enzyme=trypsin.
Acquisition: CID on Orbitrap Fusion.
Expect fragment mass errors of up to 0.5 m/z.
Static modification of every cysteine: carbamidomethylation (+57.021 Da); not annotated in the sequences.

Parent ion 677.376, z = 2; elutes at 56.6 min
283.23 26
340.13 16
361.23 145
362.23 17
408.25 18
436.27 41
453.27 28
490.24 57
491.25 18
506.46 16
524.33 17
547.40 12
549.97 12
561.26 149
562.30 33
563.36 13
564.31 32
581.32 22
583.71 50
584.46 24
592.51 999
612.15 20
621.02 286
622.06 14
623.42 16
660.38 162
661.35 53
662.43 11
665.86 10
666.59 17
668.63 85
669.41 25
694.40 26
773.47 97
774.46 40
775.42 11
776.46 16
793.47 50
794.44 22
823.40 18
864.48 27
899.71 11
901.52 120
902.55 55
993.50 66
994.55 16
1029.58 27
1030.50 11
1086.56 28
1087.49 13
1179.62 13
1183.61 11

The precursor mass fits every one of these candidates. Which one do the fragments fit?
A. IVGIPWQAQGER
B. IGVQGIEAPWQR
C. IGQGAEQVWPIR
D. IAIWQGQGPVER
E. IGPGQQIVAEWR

IGPGQQIVAEWR (E). Tally of matched b and y ions: 6 for A, 5 for B, 4 for C, 4 for D and 18 for E.

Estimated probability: 99%
Explained peaks: y2+ (361.23), y2+ isotope (362.23), b5-NH3+ (436.27), b5+ (453.27), y3+ (490.24), y3+ isotope (491.25), y4+ (561.26), y4+ isotope (562.30), b6-NH3+ (564.31), b6+ (581.32), y10++ (592.51), y11++ (621.02), y5+ (660.38), y5+ isotope (661.35), prec-H2O++ (668.63), b7+ (694.40), y6+ (773.47), y6+ isotope (774.46), b8+ (793.47), b8+ isotope (794.44), b9+ (864.48), y7+ (901.52), y7+ isotope (902.55), b10+ (993.50), b10+ isotope (994.55), y8+ (1029.58), y8+ isotope (1030.50), y9+ (1086.56), y9+ isotope (1087.49), b11+ (1179.62)